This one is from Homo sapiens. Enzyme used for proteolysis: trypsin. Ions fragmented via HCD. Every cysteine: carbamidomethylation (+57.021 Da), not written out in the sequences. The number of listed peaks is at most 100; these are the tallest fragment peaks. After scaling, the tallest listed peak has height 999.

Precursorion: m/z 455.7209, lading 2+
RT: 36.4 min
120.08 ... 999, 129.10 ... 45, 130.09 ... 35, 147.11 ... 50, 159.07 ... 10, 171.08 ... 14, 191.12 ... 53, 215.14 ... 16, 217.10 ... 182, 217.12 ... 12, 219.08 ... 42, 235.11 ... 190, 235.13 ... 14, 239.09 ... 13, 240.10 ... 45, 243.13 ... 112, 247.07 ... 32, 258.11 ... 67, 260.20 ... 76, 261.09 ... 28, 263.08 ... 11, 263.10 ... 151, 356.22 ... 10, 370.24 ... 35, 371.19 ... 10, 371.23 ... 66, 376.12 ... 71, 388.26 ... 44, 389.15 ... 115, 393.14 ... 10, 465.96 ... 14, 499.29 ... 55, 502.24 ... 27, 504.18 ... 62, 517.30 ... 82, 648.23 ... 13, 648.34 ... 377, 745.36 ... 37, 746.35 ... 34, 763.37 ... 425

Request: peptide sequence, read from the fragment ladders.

The neutral mass calculated from the precursor m/z 455.7209 and charge 2+ is 909.427 Da.

y ladder, starting at 19.018 for water plus a proton, read from the C-terminus:
y1 147.11: +128.09 = K
y2 260.20: +113.09 = L/I
y3 388.26: +128.06 = Q
y4 517.30: +129.04 = E
y5 648.34: +131.04 = M
y6 763.37: +115.03 = D
Last y ion to MH+: 147.06 = F

The spectrum matches FDMEQLK, whose calculated mass is 909.427 Da. Note that the steps do not separate L from I.

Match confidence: 99%
Assigned peaks: 120.08 [Imm-F], 129.10 [y1-H2O], 130.09 [y1-NH3], 147.11 [y1], 219.08 [DM-CO internal], 235.11 [a2], 240.10 [EQ-H2O internal], 247.07 [DM internal], 258.11 [EQ internal], 260.20 [y2], 261.09 [ME internal], 263.10 [b2], 370.24 [y3-H2O], 371.23 [y3-NH3], 376.12 [DME internal], 388.26 [y3], 389.15 [MEQ internal], 499.29 [y4-H2O], 502.24 [MEQL internal], 504.18 [DMEQ internal], 517.30 [y4], 648.34 [y5], 745.36 [y6-H2O], 746.35 [y6-NH3], 763.37 [y6]